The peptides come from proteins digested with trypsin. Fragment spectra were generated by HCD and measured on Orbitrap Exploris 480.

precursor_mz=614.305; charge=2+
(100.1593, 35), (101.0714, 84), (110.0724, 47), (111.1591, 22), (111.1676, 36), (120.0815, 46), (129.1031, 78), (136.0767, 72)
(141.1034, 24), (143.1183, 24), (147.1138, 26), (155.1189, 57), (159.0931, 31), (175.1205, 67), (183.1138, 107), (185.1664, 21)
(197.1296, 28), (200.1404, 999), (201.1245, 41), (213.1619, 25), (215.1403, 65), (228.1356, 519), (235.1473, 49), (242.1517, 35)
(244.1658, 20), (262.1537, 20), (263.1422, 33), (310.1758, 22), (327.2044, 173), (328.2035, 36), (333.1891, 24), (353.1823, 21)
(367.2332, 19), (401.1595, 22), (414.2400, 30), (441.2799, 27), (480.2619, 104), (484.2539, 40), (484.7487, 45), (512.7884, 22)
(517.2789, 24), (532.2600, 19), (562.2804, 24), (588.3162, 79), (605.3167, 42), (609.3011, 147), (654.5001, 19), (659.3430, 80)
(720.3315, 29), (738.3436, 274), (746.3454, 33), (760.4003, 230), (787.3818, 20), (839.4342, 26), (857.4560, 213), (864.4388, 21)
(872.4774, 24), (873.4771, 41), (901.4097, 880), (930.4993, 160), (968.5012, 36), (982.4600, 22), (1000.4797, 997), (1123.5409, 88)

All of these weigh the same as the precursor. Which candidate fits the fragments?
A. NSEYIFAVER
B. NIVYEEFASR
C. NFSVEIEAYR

Best fit: B
Count the b and y ions that match: 1 for A, 10 for B and 1 for C.

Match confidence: secure
Ions assigned: 120.0815 [Imm-F]; 136.0767 [Imm-Y]; 175.1205 [y1]; 185.1664 [int IV-CO]; 200.1404 [a2]; 213.1619 [int IV]; 228.1356 [b2]; 235.1473 [int VY-CO]; 262.1537 [y2]; 263.1422 [int VY]; 310.1758 [b3-NH3]; 327.2044 [b3]; 333.1891 [y3]; 480.2619 [y4]; 609.3011 [y5]; 720.3315 [y6-H2O]; 738.3436 [y6]; 901.4097 [y7]; 982.4600 [y8-H2O]; 1000.4797 [y8]